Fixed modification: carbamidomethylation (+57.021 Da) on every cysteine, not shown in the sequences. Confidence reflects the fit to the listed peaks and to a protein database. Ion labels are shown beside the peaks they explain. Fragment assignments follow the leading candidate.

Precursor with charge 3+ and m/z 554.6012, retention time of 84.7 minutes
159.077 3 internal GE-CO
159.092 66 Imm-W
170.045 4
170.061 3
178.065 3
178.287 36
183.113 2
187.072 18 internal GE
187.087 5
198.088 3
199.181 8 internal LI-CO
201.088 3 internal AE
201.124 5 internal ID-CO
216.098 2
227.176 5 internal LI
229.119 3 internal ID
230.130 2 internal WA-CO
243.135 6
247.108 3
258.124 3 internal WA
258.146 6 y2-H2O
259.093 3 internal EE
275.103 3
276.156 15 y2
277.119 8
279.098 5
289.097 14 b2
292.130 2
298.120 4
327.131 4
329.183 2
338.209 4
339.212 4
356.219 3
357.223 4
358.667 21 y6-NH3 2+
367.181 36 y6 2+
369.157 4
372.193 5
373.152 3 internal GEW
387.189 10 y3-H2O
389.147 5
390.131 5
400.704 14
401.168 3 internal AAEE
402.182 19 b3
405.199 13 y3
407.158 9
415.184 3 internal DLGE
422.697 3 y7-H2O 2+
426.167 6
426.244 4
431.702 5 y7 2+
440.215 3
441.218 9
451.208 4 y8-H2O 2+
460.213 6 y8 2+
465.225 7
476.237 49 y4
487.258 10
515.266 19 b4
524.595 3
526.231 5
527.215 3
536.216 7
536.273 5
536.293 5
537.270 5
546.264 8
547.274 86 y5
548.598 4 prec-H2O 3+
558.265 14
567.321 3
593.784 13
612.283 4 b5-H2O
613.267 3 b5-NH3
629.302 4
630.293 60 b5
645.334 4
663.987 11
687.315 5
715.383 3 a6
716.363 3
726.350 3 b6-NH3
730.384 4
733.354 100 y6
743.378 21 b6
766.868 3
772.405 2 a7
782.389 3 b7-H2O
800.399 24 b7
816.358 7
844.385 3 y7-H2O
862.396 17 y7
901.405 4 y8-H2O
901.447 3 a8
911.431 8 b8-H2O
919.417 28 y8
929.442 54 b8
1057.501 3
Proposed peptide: CQLIDLGEWAAEEK
Probability correct: 0.99
Other candidates: -
Elemental formula: C72H112N18O25S; Intensity explained: 72%; Cleavages seen: 11 of 13; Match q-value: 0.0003; Source protein: DNA gyrase inhibitor YacG (yacG, P0A8H9); Residues the ladder does not order: C1-Q2, E13-K14

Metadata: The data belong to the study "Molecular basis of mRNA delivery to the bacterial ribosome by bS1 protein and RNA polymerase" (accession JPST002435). The analysed material came from Escherichia coli. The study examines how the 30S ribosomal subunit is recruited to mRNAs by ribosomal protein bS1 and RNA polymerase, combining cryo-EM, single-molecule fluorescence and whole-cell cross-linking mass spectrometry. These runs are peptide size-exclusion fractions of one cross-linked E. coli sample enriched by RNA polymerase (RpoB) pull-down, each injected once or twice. Proteins were subjected to digestion with trypsin. Fragmentation: HCD; instrument: Orbitrap Fusion Lumos.